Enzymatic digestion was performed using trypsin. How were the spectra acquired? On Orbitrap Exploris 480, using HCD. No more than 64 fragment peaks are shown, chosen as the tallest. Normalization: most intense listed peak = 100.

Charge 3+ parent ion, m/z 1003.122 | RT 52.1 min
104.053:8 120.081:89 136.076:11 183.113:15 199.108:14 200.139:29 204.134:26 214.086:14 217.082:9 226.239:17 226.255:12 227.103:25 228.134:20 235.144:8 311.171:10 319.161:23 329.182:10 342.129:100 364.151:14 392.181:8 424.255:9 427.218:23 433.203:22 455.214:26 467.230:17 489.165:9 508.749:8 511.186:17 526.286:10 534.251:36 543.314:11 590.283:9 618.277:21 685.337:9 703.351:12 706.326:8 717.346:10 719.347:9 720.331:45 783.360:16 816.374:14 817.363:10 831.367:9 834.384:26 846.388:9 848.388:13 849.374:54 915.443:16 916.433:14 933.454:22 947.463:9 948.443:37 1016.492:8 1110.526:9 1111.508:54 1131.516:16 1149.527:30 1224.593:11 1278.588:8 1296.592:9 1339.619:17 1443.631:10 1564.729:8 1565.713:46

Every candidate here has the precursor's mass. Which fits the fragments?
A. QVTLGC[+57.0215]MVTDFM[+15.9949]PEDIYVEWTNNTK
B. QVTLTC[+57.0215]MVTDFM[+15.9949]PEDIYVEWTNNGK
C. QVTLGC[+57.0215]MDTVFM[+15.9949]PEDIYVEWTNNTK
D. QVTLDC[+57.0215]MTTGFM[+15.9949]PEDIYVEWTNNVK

Final answer: B, QVTLTC[+57.0215]MVTDFM[+15.9949]PEDIYVEWTNNGK. Ion matches (b and y): 2 for A, 15 for B, 2 for C and 2 for D.

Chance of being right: 99%
Peak annotations:
204.134  y2
719.347  y6
848.388  y7
947.463  y8
1110.526  y9
1564.729  y13
228.134  b2
329.182  b3
543.314  b5
703.351  b6
834.384  b7
933.454  b8
1149.527  b10
1296.592  b11
1443.631  b12
831.367  y7-17
311.171  b3-18
424.255  b4-18
526.286  b5-17
685.337  b6-18
816.374  b7-18
817.363  b7-17
915.443  b8-18
916.433  b8-17
1016.492  b9-18
1131.516  b10-18
1278.588  b11-18
200.139  a2
342.129  int. PED
364.151  int. TDF
392.181  int. DIY
455.214  int. PEDI
489.165  int. M[+15.9949]PED
511.186  int. TDFM[+15.9949]
618.277  int. PEDIY
717.346  int. PEDIYV
104.053  immonium M
120.081  immonium F
136.076  immonium Y